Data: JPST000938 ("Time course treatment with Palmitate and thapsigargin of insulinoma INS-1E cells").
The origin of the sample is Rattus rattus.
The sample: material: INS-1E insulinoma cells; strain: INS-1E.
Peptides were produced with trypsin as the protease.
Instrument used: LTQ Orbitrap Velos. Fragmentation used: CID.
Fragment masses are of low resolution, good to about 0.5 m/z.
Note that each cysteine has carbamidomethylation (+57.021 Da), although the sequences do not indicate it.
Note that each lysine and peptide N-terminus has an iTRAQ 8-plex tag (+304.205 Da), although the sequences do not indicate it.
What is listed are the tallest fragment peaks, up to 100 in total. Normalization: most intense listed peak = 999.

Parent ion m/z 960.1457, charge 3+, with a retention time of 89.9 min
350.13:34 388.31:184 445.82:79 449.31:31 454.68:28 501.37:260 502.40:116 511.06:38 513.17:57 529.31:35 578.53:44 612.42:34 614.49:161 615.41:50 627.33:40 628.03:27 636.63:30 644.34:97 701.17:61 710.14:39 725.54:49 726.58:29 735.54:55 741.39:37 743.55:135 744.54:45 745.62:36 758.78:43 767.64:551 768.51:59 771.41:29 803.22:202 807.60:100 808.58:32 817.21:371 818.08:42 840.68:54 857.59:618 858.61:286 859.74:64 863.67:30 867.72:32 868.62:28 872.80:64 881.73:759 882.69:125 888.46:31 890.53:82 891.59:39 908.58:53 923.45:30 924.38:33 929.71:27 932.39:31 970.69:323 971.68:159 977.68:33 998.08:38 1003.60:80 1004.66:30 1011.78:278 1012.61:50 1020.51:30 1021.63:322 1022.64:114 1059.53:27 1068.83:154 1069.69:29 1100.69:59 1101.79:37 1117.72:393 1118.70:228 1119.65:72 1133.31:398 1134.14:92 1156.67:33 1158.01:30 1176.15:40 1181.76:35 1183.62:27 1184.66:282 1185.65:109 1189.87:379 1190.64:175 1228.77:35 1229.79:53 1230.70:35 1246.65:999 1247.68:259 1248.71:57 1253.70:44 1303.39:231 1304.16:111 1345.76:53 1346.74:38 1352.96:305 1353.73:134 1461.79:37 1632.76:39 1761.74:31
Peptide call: SHDYTIYSM(ox)DVEFINEILNVR
Match confidence: secure
Could also be: nothing close
PTMs: oxidation on M9 | Elemental formula: C121[13C]7H196N31[15N]O41S | Calculated mass: 2877.4162 Da | Mass error: -0.3 ppm | Intensity explained: 67% | Measured neutral mass: 2877.415 Da
Interpreted peaks:
388.31 → y(3)
501.37 → y(4)
614.49 → y(5)
743.55 → y(6)
857.59 → y(7)
970.69 → y(8)
1117.72 → y(9)
1345.76 → y(11)
929.71 → y(15)++
529.31 → b(2)
644.34 → b(3)
807.60 → b(4)
908.58 → b(5)
1021.63 → b(6)
1184.66 → b(7)
767.64 → b(10)++
1632.76 → b(11)
817.21 → b(11)++
881.73 → b(12)++
1011.78 → b(14)++
1068.83 → b(15)++
1133.31 → b(16)++
1189.87 → b(17)++
1303.39 → b(19)++
1352.96 → b(20)++
725.54 → y(6)-H2O
1100.69 → y(9)-NH3
1228.77 → y(10)-H2O
890.53 → b(5)-H2O
1003.60 → b(6)-H2O
1253.70 → b(8)-H2O
1156.67 → a(7)
502.40 → y(4) 13C
615.41 → y(5) 13C
744.54 → y(6) 13C
808.58 → b(4) 13C
858.61 → y(7) 13C
891.59 → b(5)-H2O 13C
971.68 → y(8) 13C
1004.66 → b(6)-H2O 13C
1022.64 → b(6) 13C
1101.79 → y(9)-NH3 13C
1118.70 → y(9) 13C
1185.65 → b(7) 13C
1346.74 → y(11) 13C